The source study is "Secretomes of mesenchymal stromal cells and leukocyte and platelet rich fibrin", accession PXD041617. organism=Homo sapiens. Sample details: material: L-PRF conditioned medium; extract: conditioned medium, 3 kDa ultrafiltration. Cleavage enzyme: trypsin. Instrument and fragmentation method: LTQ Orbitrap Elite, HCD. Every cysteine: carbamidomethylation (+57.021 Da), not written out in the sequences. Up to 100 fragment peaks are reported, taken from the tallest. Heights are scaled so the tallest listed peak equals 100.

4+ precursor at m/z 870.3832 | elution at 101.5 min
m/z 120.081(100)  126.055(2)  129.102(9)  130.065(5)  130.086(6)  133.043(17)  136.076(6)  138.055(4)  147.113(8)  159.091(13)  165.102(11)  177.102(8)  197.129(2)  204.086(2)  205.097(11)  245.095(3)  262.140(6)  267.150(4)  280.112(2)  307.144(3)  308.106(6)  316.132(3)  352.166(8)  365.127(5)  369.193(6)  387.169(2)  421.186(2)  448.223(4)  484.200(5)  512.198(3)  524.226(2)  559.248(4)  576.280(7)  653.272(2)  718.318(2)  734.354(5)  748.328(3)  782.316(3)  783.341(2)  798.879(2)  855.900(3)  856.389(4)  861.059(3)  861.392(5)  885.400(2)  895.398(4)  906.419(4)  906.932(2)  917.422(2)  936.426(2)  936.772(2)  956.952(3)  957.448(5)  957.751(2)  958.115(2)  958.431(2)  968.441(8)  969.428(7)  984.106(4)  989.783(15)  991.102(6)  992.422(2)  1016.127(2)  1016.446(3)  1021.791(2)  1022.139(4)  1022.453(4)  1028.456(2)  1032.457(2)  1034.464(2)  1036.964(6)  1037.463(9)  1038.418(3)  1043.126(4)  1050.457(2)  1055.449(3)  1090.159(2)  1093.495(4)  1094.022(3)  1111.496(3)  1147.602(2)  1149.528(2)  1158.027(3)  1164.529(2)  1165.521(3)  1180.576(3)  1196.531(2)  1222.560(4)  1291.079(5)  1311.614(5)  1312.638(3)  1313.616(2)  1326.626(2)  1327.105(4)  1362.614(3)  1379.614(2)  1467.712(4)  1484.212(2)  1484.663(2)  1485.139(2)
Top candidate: FGFCPM(+15.99)AAHEEICTTNEGVMYRIGDQWDK, probability 99%
Precursor mass error: +4.3 ppm | Share of listed intensity explained: 67% | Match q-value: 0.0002 | From protein: Fibronectin (FN1, P02751) | Position in protein: 458-486
Annotation: 120.081 = imm F, 129.102 = y1-H2O, 130.086 = y1-NH3, 133.043 = imm C(cam), 136.076 = imm Y, 147.113 = y1, 159.091 = imm W, 177.102 = a2, 205.097 = b2, 245.095 = PM(+15.99) internal, 262.140 = y2, 280.112 = FC-CO internal, 308.106 = FC internal, 316.132 = PM(+15.99)A internal, 352.166 = b3, 365.127 = GFC internal, 387.169 = PM(+15.99)AA internal, 448.223 = y3, 484.200 = a4, 512.198 = b4, 524.226 = PM(+15.99)AAH internal, 559.248 = y4-NH3, 576.280 = y4, 653.272 = PM(+15.99)AAHE internal, 734.354 = y12++, 748.328 = y6, 798.879 = y13++, 855.900 = y14++, 861.059 = y21+++, 861.392 = y21+++ isotope, 906.419 = y15++, 956.952 = y16++, 957.448 = y16++ isotope, 989.783 = y25+++, 1028.456 = y17-NH3++, 1036.964 = y17++, 1037.463 = y17++ isotope, 1043.126 = y26+++, 1093.495 = y18++, 1149.528 = y19-NH3++, 1158.027 = y19++, 1180.576 = y9, 1222.560 = y20++, 1291.079 = y21++, 1311.614 = y10, 1467.712 = y12